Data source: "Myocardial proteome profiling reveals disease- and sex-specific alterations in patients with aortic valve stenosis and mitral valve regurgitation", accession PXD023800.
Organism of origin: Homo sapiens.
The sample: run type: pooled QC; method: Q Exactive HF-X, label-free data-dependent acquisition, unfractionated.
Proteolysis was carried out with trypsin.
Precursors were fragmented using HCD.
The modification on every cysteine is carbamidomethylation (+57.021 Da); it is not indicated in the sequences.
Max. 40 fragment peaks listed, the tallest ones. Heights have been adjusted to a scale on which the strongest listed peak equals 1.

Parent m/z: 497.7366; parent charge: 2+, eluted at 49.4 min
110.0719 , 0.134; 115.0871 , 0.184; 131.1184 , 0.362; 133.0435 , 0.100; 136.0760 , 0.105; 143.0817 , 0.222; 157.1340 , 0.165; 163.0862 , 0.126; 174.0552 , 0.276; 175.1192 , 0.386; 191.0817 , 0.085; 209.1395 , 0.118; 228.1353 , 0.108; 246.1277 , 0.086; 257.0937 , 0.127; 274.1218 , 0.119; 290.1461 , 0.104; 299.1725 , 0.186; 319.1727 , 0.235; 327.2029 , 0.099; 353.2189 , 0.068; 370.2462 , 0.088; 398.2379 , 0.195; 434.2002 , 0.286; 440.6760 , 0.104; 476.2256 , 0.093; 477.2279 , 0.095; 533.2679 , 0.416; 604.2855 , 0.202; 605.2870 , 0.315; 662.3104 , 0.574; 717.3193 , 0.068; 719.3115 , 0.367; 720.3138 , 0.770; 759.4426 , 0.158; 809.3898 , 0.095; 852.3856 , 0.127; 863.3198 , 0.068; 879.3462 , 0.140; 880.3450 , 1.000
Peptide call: AAW[Trp->Kynurenin]EVDSGR [probable]
Elemental formula: C41H63N13O16 | Theoretical neutral mass: 993.4516 Da | Share of listed intensity explained: 28% | Bond coverage: 6 of 8 | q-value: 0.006 | Source protein: Medium-chain specific acyl-CoA dehydrogenase, mitochondrial (ACADM, P11310)
Fragment assignments: 662.3104 is y6; 533.2679 is y5; 175.1192 is y1; 434.2002 is y4; 319.1727 is y3; 143.0817 is b2; 115.0871 is a2; 852.3856 is y7